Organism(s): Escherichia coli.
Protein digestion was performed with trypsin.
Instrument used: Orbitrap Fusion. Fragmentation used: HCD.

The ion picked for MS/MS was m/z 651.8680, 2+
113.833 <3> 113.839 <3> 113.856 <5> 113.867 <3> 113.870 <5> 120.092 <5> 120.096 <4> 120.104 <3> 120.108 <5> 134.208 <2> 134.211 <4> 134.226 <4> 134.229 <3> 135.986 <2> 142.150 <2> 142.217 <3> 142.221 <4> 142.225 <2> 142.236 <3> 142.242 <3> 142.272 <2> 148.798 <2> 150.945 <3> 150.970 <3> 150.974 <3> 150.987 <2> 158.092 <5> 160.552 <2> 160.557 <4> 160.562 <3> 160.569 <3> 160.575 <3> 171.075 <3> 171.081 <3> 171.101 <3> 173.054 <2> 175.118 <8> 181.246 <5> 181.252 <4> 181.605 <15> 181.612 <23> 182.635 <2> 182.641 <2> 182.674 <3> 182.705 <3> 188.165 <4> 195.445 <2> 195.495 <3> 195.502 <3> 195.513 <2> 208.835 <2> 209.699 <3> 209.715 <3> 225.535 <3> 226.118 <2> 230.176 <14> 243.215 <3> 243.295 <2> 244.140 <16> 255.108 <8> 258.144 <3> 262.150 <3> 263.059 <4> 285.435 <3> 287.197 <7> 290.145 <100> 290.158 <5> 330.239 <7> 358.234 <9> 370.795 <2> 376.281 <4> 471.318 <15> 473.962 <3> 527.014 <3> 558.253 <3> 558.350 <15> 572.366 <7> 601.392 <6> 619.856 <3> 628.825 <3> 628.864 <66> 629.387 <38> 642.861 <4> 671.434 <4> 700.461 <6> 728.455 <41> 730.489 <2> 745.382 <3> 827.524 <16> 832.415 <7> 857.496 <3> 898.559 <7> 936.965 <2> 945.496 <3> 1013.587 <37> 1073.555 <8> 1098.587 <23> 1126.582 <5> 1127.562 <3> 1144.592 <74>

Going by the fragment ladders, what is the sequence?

The neutral mass is 1301.721 Da for the 2+ precursor at m/z 651.8680.

y series, C-terminal residue first, counted from water plus a proton (19.018):
y1 175.118: +156.100 = R
y2 290.145: +115.027 = possibly D
y? 745.382: +455.237 = a gap of unknown composition
y? 832.415: +87.033 = S
y? 945.496: +113.081 = L/I
From the end of the y ladder to the whole peptide (MH+): 357.23 = a gap that could be Q, or A + G, after taking off the terminal +229.16

b-ion ladder, read starting at the N-terminus, from a single proton (1.007):
b1 287.197: +286.190 = G with the terminal +229.16
b2 358.234: +71.037 = A
b3 471.318: +113.084 = L/I
b4 558.350: +87.032 = S
b5 629.387: +71.037 = A
b6 728.455: +99.068 = V
b7 827.524: +99.069 = V
b8 898.559: +71.035 = A
b9 1013.587: +115.028 = D
End of the b ladder to MH+ - H2O: 271.13 = a gap that could be D + R

Result: (+229.16)-GALSAVVAD{115.027}R, incomplete where a mass is shown. Leu and Ile weigh the same, so both are written L.

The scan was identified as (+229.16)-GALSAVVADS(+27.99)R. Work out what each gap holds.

115.027 Da is S(+27.99), whose residues add up to 115.027.
Total: 1301.714 Da calculated, 1301.721 Da from the precursor.

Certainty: high
Explained peaks:
y1 +R: 175.12
y2 +S(+27.99): 290.15
y7: 745.38
y8 +S: 832.42
y9 +L: 945.50
b1 +(+229.16)-G: 287.20
b2 +A: 358.23
b3 +L: 471.32
b4 +S: 558.35
b5 +A: 629.39
b6 +V: 728.46
b7 +V: 827.52
b8 +A: 898.56
b9 +D: 1013.59
y1-NH3: 158.09
y5-NH3: 558.25
a2: 330.24
a5: 601.39
a6: 700.46
parent-H2O++: 642.86
int SAV: 258.14